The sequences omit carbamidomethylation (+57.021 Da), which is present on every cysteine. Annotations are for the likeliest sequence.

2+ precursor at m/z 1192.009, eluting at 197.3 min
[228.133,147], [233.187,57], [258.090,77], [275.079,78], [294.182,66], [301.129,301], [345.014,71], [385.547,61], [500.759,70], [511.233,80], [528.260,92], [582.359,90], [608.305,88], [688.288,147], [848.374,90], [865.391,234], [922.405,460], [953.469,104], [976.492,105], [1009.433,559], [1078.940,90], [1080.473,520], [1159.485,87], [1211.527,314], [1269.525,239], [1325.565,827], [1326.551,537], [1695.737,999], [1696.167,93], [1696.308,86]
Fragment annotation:
m/z 294.182: y2
m/z 608.305: y5
m/z 865.391: y7
m/z 922.405: y8
m/z 1009.433: y9
m/z 1080.473: y10
m/z 1211.527: y11
m/z 1325.565: y13
m/z 1695.737: y16
m/z 848.374: y16++
m/z 228.133: b2
m/z 528.260: b4
m/z 688.288: b5
m/z 511.233: b4-NH3
m/z 258.090: int(CP)
m/z 275.079: int(NC)
m/z 301.129: int(NW)
Possible peptides:
1) INWNCPCLGGMASGPCGEQFK [99%]
Modifications: only the fixed ones | Elemental formula: C100H151N29O31S4 | Theoretical neutral mass: 2382.0014 Da | Explained intensity: 75% | Neutral mass: 2382.003 Da | Residues the ladder does not order: I1-N2, W3-N4, P6-L8, P15-C16, G17-Q19, F20-K21

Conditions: Source organism: Homo sapiens. Sample details: strain: K562; treatment: none (nuclear proteome); extract: nuclear extract, FASP digest; method: label-free, SAX fractionation; fraction: SAX pH 8. Which fragmentation method? HCD.